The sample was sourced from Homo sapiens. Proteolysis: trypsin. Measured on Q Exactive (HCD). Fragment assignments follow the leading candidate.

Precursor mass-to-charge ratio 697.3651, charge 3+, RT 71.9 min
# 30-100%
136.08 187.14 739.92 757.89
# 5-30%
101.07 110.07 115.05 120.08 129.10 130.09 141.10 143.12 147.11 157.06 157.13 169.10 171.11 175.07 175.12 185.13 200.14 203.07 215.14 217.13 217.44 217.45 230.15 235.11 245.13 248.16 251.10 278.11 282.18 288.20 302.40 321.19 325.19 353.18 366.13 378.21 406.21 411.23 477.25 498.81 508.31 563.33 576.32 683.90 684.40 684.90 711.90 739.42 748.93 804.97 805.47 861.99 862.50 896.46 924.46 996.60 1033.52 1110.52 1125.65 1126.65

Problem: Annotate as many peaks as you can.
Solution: 110.07: imm. H, 120.08: imm. F, 129.10: y1-H2O, 130.09: y1-NH3, 136.08: imm. Y, 147.11: y1, 230.15: y2-H2O, 248.16: y2, 282.18: internal PAL, 378.21: a2, 406.21: b2, 411.23: internal PALE, 477.25: b3, 508.31: y4, 576.32: b4, 757.89: y13++, 896.46: y7, 1033.52: y8

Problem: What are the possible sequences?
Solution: K(+114.04)YAVPALEAHC(+57.02)VEFLTK - very high

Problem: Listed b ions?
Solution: b2, b3 and b4.

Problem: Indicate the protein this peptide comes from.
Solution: BTB/POZ domain-containing protein 1 (BTBD1, Q9H0C5), residues 157 to 173.

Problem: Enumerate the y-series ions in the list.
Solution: y1, y2, y4, y7, y8 and y13.